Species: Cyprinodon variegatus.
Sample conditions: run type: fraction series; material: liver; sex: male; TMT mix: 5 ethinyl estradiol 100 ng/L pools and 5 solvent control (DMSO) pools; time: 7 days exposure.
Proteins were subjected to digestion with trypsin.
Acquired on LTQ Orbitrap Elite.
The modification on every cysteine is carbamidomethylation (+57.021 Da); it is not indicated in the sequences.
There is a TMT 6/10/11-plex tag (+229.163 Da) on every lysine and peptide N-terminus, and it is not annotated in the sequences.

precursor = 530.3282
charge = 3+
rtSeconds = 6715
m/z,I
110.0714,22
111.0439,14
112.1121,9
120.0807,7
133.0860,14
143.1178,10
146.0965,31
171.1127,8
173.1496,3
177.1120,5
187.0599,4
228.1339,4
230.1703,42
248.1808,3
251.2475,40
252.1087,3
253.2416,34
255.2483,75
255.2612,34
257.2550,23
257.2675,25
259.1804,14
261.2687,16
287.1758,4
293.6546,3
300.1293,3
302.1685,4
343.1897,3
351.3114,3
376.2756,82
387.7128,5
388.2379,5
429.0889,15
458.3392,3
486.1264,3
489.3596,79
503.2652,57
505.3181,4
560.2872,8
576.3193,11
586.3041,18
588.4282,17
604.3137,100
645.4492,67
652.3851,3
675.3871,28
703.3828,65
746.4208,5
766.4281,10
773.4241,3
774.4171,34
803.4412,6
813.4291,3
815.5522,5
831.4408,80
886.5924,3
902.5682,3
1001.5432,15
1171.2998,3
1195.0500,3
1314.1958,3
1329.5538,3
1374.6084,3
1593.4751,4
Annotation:
mz,ion
376.2756,y1
489.3596,y2
588.4282,y3
645.4492,y4
815.5522,y6
886.5924,y7
388.2379,b2
503.2652,b3
604.3137,b4
703.3828,b5
774.4171,b6
831.4408,b7
1001.5432,b9
586.3041,b4-18
813.4291,b7-18
576.3193,a4
675.3871,a5
746.4208,a6
803.4412,a7
143.1178,internal VA-28
171.1127,internal VA
228.1339,internal VAG
230.1703,cleaved tag
Leading candidate: GTDTVAGIGVIK
Certainty: 99%
Alternatives: nothing close
Monoisotopic mass: 1587.9602 Da
Mass error: +1.6 ppm
Intensity explained: 61%
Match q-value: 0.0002
Protein: Nicotinamide phosphoribosyltransferase (A0A3Q2C6D6)
Protein positions: 216-227
Species: Cyprinodon variegatus
Measured neutral mass: 1587.963 Da